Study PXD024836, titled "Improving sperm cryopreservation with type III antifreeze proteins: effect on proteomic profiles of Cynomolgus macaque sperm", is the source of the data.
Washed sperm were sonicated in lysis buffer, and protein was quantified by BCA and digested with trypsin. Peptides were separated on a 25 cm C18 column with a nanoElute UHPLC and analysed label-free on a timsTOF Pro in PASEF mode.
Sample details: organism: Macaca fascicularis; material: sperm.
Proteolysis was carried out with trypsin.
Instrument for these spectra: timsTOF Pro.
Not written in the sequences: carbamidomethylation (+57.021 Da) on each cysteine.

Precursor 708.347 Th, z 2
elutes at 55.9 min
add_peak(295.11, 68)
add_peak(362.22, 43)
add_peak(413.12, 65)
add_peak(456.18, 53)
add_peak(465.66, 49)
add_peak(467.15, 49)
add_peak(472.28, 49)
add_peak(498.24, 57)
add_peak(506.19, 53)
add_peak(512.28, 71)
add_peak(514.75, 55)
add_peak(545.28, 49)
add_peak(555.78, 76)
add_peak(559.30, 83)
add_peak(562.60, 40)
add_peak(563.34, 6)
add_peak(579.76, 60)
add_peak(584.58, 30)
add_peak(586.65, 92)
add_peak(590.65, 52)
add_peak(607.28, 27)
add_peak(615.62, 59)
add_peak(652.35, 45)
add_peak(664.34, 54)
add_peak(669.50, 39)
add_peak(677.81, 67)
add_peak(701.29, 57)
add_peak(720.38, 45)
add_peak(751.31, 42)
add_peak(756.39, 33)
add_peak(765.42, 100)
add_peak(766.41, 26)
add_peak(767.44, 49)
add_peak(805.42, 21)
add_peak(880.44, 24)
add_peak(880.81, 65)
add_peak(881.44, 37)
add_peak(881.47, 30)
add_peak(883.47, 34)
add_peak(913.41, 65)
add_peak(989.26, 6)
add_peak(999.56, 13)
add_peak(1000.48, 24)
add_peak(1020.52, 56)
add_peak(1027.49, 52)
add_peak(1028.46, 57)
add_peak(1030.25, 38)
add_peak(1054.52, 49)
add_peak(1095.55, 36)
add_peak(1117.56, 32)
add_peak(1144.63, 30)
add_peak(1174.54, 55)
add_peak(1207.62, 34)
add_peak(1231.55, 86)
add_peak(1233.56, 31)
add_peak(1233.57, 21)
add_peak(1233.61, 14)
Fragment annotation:
607.28	y10-H2O^2
652.35	y5
765.42	y6
880.44	y7
1027.49	y8
1174.54	y9
1231.55	y10
ID: ALGFM(+15.99)DLSQYVR (90%)
Modifications: oxidation on M5; Share of listed intensity explained: 15%; Bond coverage: 6 of 11; Neutral mass: 1414.679 Da; Order not shown by the fragments: A1-L2, S8-R12